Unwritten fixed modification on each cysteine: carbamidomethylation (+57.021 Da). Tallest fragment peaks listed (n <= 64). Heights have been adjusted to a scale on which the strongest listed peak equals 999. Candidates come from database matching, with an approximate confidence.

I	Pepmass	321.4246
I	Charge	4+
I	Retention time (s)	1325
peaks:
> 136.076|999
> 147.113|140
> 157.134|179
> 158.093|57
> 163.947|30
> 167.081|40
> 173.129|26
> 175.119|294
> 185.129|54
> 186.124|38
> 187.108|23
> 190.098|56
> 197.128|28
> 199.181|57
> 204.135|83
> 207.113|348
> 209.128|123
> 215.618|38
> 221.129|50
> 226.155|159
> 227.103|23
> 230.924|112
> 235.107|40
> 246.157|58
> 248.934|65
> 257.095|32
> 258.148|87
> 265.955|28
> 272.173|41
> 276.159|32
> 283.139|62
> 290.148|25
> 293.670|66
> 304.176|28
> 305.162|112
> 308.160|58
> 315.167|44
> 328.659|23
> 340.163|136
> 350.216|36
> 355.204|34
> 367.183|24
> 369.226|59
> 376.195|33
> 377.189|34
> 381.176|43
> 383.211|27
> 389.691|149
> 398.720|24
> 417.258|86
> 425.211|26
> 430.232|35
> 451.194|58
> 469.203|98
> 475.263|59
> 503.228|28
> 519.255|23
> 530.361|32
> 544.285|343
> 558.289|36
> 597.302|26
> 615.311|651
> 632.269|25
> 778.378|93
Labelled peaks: {"147.113": "y_1", "186.124": "y_2-H2O", "187.108": "y_2-NH3", "204.135": "y_2", "209.128": "b_2-NH3", "215.618": "y_4²⁺", "226.155": "b_2", "227.103": "b_4-NH3²⁺", "293.670": "y_5²⁺", "315.167": "y_3-H2O", "350.216": "y_6²⁺", "355.204": "b_3", "398.720": "y_7-NH3²⁺", "430.232": "y_4"}
Plausible peptides:
1. KPEDNLRPEGK | probable
Calculated mass: 1281.6677 Da | Mass error: +1.2 ppm | Intensity explained: 14% | Bonds covered: 7 of 10 | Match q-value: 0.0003

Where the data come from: The specimen is from Bombyx mori. The sample: material: whole animal; time: pupa, day 3 post-pupation; stage: pupa. Enzymatic digestion was performed using trypsin. Tandem mass spectra were obtained on Orbitrap Exploris 480 by means of HCD fragmentation.